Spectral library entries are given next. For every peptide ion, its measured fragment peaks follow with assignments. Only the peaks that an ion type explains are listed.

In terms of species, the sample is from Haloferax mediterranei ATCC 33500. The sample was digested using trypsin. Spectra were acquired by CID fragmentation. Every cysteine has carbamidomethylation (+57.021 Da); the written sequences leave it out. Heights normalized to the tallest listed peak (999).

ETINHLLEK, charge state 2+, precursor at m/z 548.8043
86.096, 280 <imm(L/I)>
129.100, 230 <y1-H2O>
130.086, 224 <y1-NH3>
147.113, 257 <y1>
203.105, 296 <a2>
231.100, 154 <b2>
258.141, 108 <y2-H2O>
276.154, 129 <y2>
389.240, 115 <y3>
502.319, 125 <y4>
539.799, 999 <precursor-H2O++>
540.285, 61 <precursor-NH3++>
639.378, 102 <y5>
708.357, 77 <b6>
753.422, 145 <y6>
866.519, 123 <y7>
950.487, 70 <b8>
Posterior probability: 99%

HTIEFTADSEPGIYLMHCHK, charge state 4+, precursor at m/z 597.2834
60.044, 211 <imm(S)>
70.063, 138 <imm(P)>
74.059, 772 <y1++>
86.095, 229 <imm(L/I)>
88.039, 127 <imm(D)>
101.108, 113 <imm(K)>
102.054, 466 <imm(E)>
110.070, 234 <imm(H)>
120.080, 527 <imm(F)>
136.074, 95 <imm(Y)>
145.096, 190 <int(TA-CO)>
155.079, 200 <int(PG)>
159.074, 105 <int(AD-CO)>
173.092, 117 <int(TA)>
187.070, 137 <int(AD)>
199.070, 90 <int(SE-H2O)>
217.083, 181 <int(SE)>
239.113, 192 <b2>
268.163, 125 <int(PGI)>
284.171, 75 <y2>
288.119, 85 <int(TAD)>
352.195, 85 <b3>
356.170, 337 <b6-H2O++>
365.184, 189 <b6++>
391.696, 122 <b7-H2O++>
413.196, 112 <y6++>
444.205, 142 <y3>
481.238, 231 <b4>
557.249, 78 <b10-H2O++>
581.256, 188 <y4>
628.309, 999 <b5>
711.349, 293 <b6-H2O>
729.356, 121 <b6>
736.347, 191 <y12++>
793.860, 348 <y13++>
800.387, 103 <b7>
820.368, 77 <y14-H2O++>
829.378, 245 <y14++>
879.888, 72 <y15++>
915.415, 106 <b8>
988.450, 76 <y7>
1255.597, 89 <y10>
Posterior probability: 99%

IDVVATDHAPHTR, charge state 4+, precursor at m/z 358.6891
70.063, 35 <imm(P)>
72.080, 523 <imm(V)>
86.096, 999 <imm(L/I)>
87.100, 75 <imm(L/I) isotope>
110.069, 82 <imm(H)>
169.097, 59 <int(AP)>
171.149, 162 <int(VV-CO)>
187.107, 542 <int(DV-CO)>
199.144, 34 <int(VV)>
201.121, 95 <a2>
207.118, 45 <y3++>
215.103, 136 <int(DV)>
253.091, 28 <int(DH)>
368.858, 74 <y10+++>
467.724, 144 <y8++>
494.742, 65 <y9-NH3++>
503.249, 292 <y9++>
510.277, 177 <y4>
543.780, 54 <y10-H2O++>
544.273, 39 <y10-NH3++>
552.779, 390 <y10++>
581.316, 105 <y5>
Posterior probability: 98%